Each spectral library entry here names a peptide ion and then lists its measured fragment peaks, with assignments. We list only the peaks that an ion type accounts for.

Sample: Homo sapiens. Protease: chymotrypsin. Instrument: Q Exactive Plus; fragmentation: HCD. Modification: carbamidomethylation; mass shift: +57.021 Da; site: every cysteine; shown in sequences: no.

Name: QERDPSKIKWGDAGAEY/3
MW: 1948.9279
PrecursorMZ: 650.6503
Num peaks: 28
102.0554 277 E immonium
129.0660 76 internal AG
136.0758 597 Y immonium
159.0918 93 W immonium
182.0813 999 y1
201.0872 101 internal AE
293.1132 737 y2-H2O
311.1246 77 y2
512.2080 84 b4-NH3
529.2368 644 b4
533.2931 62 b9-NH3 2+
711.8580 68 b12-H2O 2+
712.3620 71 b12-H2O 2+ iso1
713.3223 80 b6
720.8664 88 b12 2+
756.3829 114 b13 2+
775.8934 68 b14-H2O 2+
776.3829 117 b14-NH3 2+
784.8945 199 b14 2+
811.4060 168 b15-H2O 2+
811.9057 270 b15-NH3 2+
820.4126 607 b15 2+
841.4167 125 b7
875.9273 130 b16-H2O 2+
876.4255 168 b16-NH3 2+
884.9344 435 b16 2+
954.4996 128 b8
1082.5969 64 b9
How sure: firm, 99%

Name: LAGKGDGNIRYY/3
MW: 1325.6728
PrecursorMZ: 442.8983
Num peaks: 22
136.0755 221 Y immonium
157.1334 411 a2
182.0814 100 y1
185.1280 164 b2
186.1233 428 internal GK
257.1605 64 internal AGK
314.1818 64 internal AGKG
345.1448 72 y2
370.2438 83 b4
501.2447 284 y3
534.7578 78 y9-NH3 2+
543.2717 355 y9 2+
563.2744 58 y10-NH3 2+
571.7820 436 y10 2+
598.2960 144 y11-H2O 2+
598.7906 167 y11-NH3 2+
607.3014 734 y11 2+
614.3292 244 y4
785.3923 369 y6
900.4210 178 y7
940.4147 80 y8-NH3
957.4406 999 y8
How sure: firm, 99%

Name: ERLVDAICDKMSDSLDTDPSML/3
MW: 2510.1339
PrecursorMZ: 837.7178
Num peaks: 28
104.0532 569 M immonium
132.1021 138 y1
157.0974 112 internal PS-CO
167.0814 171 internal PS-H2O
185.0921 236 internal PS
201.1239 68 internal SL
219.0796 61 internal MS
263.1419 356 y2
447.2269 479 y4
498.3039 111 b4
613.3312 239 b5
666.3294 56 b11 2+
684.3682 127 b6
767.3533 137 b13 2+
797.4522 261 b7
810.8696 66 b14 2+
858.4017 65 b15-H2O 2+
867.4101 79 b15 2+
924.9247 281 b16 2+
957.4809 87 b8
966.4471 56 b17-H2O 2+
975.4478 71 b17 2+
1023.9617 197 b18-H2O 2+
1032.9652 999 b18 2+
1072.5089 147 b9
1116.0006 314 b20-H2O 2+
1125.0055 173 b20 2+
1200.6005 56 b10
How sure: firm, 99%

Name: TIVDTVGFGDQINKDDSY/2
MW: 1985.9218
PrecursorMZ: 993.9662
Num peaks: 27
182.0809 95 y1
187.1438 999 a2
215.1029 58 internal VD
215.1386 778 b2
217.0809 71 internal DT
269.1127 109 y2
298.1389 230 internal VDT-H2O
314.2064 141 b3
316.1497 194 internal VDT
429.2338 128 b4
512.2701 257 b5-H2O
530.2822 135 b5
611.3410 110 b6-H2O
627.2615 173 y5
668.3611 69 b7-H2O
741.3032 349 y6
854.3877 101 y7
965.4163 70 y8-NH3
982.4446 86 y8
1154.4929 256 y10
1301.5604 129 y11
1340.5702 77 y12-H2O
1341.5634 81 y12-NH3
1358.5836 543 y12
1457.6528 123 y13
1558.7017 73 y14
1673.7256 121 y15
How sure: firm, 99%

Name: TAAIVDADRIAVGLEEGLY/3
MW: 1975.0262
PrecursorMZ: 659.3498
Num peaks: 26
102.0554 178 E immonium
136.0758 579 Y immonium
143.1180 188 internal AV-CO
145.0972 292 a2
171.1129 171 internal AV
173.0922 419 b2
182.0813 999 y1
187.0716 80 internal DA
241.0820 128 internal EE-H2O
243.1341 80 internal LE
244.1294 643 b3
259.0927 118 internal EE
295.1652 105 y2
298.1035 101 internal EEG-H2O
300.1541 88 internal GLE
316.1136 222 internal EEG
329.2183 166 a4
357.2137 219 b4
456.2848 68 b5
627.3481 111 b13 2+
913.4719 79 b9
1026.5618 85 b10
1097.5972 212 b11
1196.6630 312 b12
1253.6882 200 b13
1366.7740 102 b14
How sure: firm, 99%